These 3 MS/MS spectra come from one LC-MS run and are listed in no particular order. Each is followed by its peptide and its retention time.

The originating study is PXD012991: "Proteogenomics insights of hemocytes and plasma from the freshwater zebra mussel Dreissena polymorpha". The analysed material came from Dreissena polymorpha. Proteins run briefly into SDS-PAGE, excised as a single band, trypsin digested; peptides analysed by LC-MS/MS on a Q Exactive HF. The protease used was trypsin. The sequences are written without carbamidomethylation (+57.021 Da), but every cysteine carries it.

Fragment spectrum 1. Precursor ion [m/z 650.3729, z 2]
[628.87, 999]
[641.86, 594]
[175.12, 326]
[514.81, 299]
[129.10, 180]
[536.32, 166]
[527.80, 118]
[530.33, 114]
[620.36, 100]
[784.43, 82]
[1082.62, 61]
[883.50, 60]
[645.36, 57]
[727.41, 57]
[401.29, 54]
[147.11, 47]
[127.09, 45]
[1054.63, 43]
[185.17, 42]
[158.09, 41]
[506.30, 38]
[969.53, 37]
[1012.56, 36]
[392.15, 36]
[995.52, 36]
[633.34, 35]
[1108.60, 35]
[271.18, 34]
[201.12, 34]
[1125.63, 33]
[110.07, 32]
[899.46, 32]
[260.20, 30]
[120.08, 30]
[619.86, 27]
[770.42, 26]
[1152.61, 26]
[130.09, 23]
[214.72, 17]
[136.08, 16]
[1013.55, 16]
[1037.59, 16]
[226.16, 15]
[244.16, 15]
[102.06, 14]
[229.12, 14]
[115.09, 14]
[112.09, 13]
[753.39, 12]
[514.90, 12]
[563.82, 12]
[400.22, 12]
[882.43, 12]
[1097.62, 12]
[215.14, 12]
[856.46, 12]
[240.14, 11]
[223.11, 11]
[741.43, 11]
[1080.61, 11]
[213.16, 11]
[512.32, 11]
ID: LDK[+43.0058]VRDELIR
Estimated confidence: highly likely
Peak labels:
102.06 E immonium
112.09 R-NH3 immonium
158.09 y1-NH3
175.12 y1
201.12 a2
229.12 b2
271.18 y2-NH3
400.22 b3
401.29 y3
512.32 y4-H2O
527.80 y8-NH3++
530.33 y4
536.32 y8++
641.86 p-NH3++
645.36 y5
753.39 b6-NH3
770.42 b6
784.43 y6-NH3
882.43 b7-NH3
883.50 y7-NH3
899.46 b7
995.52 b8-NH3
1097.62 a9
1108.60 b9-NH3
1125.63 b9
tR = 42.0 min

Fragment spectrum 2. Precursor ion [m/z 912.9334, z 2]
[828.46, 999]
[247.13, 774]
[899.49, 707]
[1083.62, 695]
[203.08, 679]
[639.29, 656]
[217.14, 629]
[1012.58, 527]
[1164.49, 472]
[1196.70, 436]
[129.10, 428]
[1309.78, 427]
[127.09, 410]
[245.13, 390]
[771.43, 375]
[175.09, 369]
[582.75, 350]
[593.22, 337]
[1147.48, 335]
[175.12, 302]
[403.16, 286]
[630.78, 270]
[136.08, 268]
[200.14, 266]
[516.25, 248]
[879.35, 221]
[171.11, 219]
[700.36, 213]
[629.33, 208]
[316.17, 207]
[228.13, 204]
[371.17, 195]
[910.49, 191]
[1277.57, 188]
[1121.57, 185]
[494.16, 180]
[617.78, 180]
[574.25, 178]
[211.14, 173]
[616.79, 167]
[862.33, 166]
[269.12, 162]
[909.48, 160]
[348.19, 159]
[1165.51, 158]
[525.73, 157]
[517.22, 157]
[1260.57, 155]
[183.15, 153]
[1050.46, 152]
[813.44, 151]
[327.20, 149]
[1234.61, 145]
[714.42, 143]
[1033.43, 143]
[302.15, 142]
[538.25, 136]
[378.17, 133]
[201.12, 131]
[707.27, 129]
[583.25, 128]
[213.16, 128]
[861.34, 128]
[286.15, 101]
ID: MAMCVNTAK[+43.0058]NIVAMLD
Estimated confidence: highly likely
Peak labels:
175.09 a2
203.08 b2
247.13 y2
302.15 internal-VAM
316.17 internal-AML
327.20 internal-NIV
378.17 y3
494.16 b4
517.22 b9-NH3++
525.73 b9++
582.75 b10++
593.22 b5
630.78 b11-NH3++
639.29 b11++
707.27 b6
861.34 b8-H2O
862.33 b8-NH3
879.35 b8
1033.43 b9-NH3
1050.46 b9
1147.48 b10-NH3
1164.49 b10
1277.57 b11
tR = 87.9 min

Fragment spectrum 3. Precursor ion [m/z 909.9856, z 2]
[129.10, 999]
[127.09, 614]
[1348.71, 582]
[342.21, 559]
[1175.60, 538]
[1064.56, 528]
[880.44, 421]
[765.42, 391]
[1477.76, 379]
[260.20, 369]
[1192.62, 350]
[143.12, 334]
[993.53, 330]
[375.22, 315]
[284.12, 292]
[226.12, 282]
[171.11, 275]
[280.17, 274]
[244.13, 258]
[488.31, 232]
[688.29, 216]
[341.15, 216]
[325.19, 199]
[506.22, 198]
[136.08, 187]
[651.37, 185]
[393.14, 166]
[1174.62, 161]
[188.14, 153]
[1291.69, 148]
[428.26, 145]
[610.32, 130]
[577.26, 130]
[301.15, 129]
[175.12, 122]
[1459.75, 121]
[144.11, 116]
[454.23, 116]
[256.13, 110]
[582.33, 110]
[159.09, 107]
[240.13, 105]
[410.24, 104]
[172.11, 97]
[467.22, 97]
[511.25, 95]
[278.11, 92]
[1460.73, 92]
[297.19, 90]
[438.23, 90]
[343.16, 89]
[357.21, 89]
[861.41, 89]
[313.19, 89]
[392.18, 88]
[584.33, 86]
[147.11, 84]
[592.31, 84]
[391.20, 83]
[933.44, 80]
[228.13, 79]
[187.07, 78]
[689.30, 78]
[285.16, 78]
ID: GLK[+43.0058]EGVQALDNYLDKL
Estimated confidence: highly likely
Peak labels:
136.08 Y immonium
143.12 a2
171.11 b2
187.07 internal-EG
228.13 internal-VQ
244.13 internal-DK
260.20 y2
278.11 internal-NY
285.16 internal-GVQ
301.15 internal-K[+43.0058]E
313.19 internal-QAL
325.19 b3-NH3
342.21 b3
343.16 internal-LDN
357.21 y3-H2O
375.22 y3
391.20 internal-NYL
392.18 internal-YLD
393.14 internal-DNY
454.23 b4-NH3
488.31 y4
506.22 internal-LDNY
511.25 b5-NH3
610.32 b6-NH3
651.37 y5
765.42 y6
880.44 y7
993.53 y8
1064.56 y9
1174.62 y10-H2O
1175.60 y10-NH3
1192.62 y10
1291.69 y11
1348.71 y12
1459.75 y13-H2O
1460.73 y13-NH3
1477.76 y13
tR = 85.2 min